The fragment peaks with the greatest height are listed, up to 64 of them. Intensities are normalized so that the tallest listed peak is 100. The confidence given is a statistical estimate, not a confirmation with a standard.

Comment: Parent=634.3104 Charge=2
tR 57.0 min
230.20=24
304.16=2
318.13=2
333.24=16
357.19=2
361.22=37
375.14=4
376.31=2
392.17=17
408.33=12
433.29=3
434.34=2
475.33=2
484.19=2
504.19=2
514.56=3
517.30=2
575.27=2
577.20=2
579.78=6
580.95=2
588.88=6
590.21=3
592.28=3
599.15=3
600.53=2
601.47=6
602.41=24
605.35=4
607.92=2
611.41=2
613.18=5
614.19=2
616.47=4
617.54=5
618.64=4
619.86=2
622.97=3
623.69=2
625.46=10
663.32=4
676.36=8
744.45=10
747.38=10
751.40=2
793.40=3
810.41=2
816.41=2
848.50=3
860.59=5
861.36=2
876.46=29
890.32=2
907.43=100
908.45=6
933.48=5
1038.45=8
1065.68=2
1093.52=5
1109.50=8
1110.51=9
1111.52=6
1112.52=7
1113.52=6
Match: [+229.1629]-MPFAAEGC[+57.0215]R
Probability: 0.99
PTMs: a TMT 6/10/11-plex tag on the N-terminus and carbamidomethylation on C8
Elemental formula: C51[13C]4H87N14[15N]O15S2
Theoretical neutral mass: 1266.6052 Da
Mass error: +0.8 ppm
Share of listed intensity explained: 56%
Cleavages seen: 8 of 8
Observed mass: 1266.606 Da
Labelled peaks:
333.24 → a1
361.22 → b1
375.14 → y3-NH3
392.17 → y3
592.28 → y5
605.35 → b3
625.46 → prec-H2O^2+
663.32 → y6
676.36 → b4
747.38 → b5
793.40 → y7-NH3
810.41 → y7
848.50 → a6
876.46 → b6
907.43 → y8
908.45 → y8 M+1
933.48 → b7
1093.52 → b8

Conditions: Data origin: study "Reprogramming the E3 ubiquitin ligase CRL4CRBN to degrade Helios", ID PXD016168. The sample was obtained from Homo sapiens. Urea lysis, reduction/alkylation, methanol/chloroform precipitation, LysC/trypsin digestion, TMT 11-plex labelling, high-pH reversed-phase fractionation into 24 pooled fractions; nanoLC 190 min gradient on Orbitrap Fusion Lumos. Conditions of this sample: run type: fraction series; strain: Jurkat; material: cells; health: T-cell acute lymphoblastic leukemia cell line; time: 4 hours; tmt channels: vehicle (DMSO) x3, ALV1 1 µM, ALV2 1 µM; fraction: 7. The protein sample was treated with trypsin for digestion. Precursors were fragmented using CID; instrument: Orbitrap Fusion Lumos. Fragments were measured at unit resolution, so match them within 0.5 m/z.